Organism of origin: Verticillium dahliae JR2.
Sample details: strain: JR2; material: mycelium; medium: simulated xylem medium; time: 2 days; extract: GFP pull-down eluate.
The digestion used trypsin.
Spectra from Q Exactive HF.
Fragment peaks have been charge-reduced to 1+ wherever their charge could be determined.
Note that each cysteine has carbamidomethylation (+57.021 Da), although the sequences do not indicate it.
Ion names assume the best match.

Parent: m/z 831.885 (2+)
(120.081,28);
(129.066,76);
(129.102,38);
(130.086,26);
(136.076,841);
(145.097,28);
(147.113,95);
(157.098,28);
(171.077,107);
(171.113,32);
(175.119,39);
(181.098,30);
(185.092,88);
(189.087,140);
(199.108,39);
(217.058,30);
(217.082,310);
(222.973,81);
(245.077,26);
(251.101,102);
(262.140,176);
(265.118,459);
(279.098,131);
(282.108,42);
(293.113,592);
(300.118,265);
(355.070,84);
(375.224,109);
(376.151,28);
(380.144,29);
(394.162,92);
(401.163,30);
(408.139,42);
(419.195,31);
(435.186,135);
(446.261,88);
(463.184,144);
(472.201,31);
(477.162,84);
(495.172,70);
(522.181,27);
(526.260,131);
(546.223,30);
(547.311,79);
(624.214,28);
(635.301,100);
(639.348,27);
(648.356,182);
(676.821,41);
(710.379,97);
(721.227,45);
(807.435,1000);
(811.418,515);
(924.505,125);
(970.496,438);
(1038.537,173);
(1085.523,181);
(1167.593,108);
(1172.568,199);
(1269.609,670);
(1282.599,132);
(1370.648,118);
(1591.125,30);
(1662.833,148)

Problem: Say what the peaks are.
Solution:
- 807.44: y7
- 136.08: imm. Y
- 1269.61: y11
- 293.11: b2
- 265.12: a2
- 970.50: y8
- 300.12: int(PSD)
- 1172.57: y10
- 1085.52: y9
- 463.18: int(PSDY)
- 189.09: int(ST)
- 526.26: y4
- 279.10: int(DY)
- 1370.65: y12
- 171.08: int(ST-H2O)
- 251.10: int(DY-CO)
- 635.30: y11^2
- 710.38: y6
- 394.16: b3
- 185.09: int(PS)
- 282.11: int(PSD-H2O)
- 676.82: y12-H2O^2
- 175.12: y1
- 199.11: int(TP)
- 171.11: int(TP-CO)
- 401.16: int(TPSD)
- 181.10: int(TP-H2O)
- 157.10: int(PS-CO)
- 376.15: b3-H2O
- 639.35: y5

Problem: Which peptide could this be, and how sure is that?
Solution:
1) YETPSDYPALSTYR (very strong)
Probably mixed in: TDYDENIYTTAIDK, charge 2, m/z 831.38; its peaks: y1 147.11, b2 217.08, y2 262.14, y3 375.22, b3 380.14, y4 446.26, b4 495.17, y5 547.31, b5 624.21, y6 648.36, y7 811.42, y8 924.51, y10 1167.59